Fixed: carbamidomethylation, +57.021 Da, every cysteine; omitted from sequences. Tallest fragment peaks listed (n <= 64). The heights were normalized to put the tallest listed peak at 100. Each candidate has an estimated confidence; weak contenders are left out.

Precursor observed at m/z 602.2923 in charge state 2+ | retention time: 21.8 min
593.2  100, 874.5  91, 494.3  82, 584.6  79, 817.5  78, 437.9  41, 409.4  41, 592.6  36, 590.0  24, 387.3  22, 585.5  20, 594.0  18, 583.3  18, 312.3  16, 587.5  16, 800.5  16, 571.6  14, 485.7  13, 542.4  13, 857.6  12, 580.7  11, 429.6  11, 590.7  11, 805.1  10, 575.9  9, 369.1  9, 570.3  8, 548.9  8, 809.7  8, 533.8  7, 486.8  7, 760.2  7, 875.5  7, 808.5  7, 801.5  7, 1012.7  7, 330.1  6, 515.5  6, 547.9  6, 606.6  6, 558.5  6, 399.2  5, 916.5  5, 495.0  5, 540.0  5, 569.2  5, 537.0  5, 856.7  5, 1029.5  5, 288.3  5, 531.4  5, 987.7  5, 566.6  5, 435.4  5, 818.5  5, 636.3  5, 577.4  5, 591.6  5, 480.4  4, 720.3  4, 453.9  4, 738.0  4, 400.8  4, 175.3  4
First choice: DTLGPNGNM(+15.99)IR
Match confidence: almost certain, 99%
Mods: oxidation on M9; Chemical formula: C48H82N16O18S; Calculated monoisotopic mass: 1202.5714 Da; Bond coverage: 8 of 10; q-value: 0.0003; Observed mass: 1202.570 Da
Identified fragments: 175.3 [y1], 288.3 [y2], 435.4 [y3], 606.6 [y5], 720.3 [y6], 817.5 [y7], 409.4 [y7²⁺], 874.5 [y8], 437.9 [y8²⁺], 987.7 [y9], 494.3 [y9²⁺], 330.1 [b3], 387.3 [b4], 916.5 [b9], 1029.5 [b10], 531.4 [y4-H2O], 800.5 [y7-NH3], 857.6 [y8-NH3], 312.3 [b3-H2O], 369.1 [b4-H2O], 570.3 [a6], 593.2 [precursor-H2O²⁺], 801.5 [y7-NH3 iso1], 818.5 [y7 iso1], 875.5 [y8 iso1]

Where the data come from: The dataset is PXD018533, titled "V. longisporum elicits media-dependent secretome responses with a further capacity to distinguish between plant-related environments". In terms of species, the sample is from Verticillium longisporum. Sample conditions: strain: Vl43; material: culture supernatant (exoproteome); medium: simulated xylem medium; time: 4 days in test medium after 4 days pre-culture. The digesting enzyme was trypsin. Recorded with CID fragmentation (instrument: LTQ Orbitrap Velos). Fragments were measured at unit resolution, so match them within 0.5 m/z.